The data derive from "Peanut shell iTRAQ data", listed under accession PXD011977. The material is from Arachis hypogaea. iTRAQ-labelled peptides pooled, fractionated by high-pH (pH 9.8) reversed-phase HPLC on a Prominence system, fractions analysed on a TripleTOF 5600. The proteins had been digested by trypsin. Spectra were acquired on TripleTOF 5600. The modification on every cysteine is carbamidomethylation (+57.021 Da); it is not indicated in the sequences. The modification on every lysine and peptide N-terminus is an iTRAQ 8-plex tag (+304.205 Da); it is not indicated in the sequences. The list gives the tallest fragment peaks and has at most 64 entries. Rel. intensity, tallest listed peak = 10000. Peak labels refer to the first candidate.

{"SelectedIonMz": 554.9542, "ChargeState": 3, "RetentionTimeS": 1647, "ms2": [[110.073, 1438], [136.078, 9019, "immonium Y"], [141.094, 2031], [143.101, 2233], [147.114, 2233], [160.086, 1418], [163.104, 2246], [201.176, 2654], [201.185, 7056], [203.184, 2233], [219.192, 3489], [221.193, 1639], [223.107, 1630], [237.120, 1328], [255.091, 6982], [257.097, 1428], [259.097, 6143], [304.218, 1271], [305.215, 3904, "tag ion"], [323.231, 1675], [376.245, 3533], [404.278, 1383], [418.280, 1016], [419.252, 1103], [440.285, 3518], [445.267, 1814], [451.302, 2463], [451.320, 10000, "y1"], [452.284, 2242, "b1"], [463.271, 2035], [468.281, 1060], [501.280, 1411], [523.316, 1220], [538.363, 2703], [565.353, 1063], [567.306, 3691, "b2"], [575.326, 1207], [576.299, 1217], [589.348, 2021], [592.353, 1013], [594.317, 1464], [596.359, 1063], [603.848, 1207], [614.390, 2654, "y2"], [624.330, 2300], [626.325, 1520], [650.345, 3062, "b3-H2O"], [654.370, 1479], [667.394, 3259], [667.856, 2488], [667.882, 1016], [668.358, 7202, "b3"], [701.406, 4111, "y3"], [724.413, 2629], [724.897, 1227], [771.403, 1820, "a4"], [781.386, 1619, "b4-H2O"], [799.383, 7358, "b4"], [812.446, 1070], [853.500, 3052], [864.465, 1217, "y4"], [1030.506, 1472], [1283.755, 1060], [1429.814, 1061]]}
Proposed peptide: FDTMYSYK (prob. 0.99)
Modifications: only the fixed ones | Formula: C63[13C]14H115N15[15N]2O21S | Share of listed intensity explained: 35% | Cleavages seen: 7 of 7 | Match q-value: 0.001 | Order not shown by the fragments: none